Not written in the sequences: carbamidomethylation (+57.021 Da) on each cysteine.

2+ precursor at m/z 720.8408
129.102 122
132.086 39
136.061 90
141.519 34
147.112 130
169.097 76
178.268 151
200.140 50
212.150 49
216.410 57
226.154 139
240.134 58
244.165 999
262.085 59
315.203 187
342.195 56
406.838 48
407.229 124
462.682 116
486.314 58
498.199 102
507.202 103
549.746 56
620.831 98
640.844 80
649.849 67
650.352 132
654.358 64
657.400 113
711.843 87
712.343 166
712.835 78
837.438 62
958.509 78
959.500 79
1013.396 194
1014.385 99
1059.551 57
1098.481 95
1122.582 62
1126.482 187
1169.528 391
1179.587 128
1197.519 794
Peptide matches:
  CTGGEVGATSALAPK and a sodium ion in place of a proton (+21.982 Da), position not fixed by the fragments - 0.40
Precursor neutral mass: 1439.667 Da
Fragment ions: 129.102 -> y(1)-H2O | 147.112 -> y(1) | 169.097 -> int(AP) | 226.154 -> y(2)-H2O | 244.165 -> y(2) | 262.085 -> b(2) | 315.203 -> y(3) | 711.843 -> precursor-H2O 2+ | 1013.396 -> b(11) | 1098.481 -> a(12) | 1122.582 -> y(12) | 1126.482 -> b(12) | 1169.528 -> a(13) | 1179.587 -> y(13) | 1197.519 -> b(13)

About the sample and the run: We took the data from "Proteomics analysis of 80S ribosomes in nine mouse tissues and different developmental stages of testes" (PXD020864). The sample was prepared from Mus musculus. Conditions of this sample: material: kidney; time: adult; extract: 80S ribosome (monosome) proteins. Digestion: trypsin. Spectra from Orbitrap Fusion Lumos, fragmentation method HCD.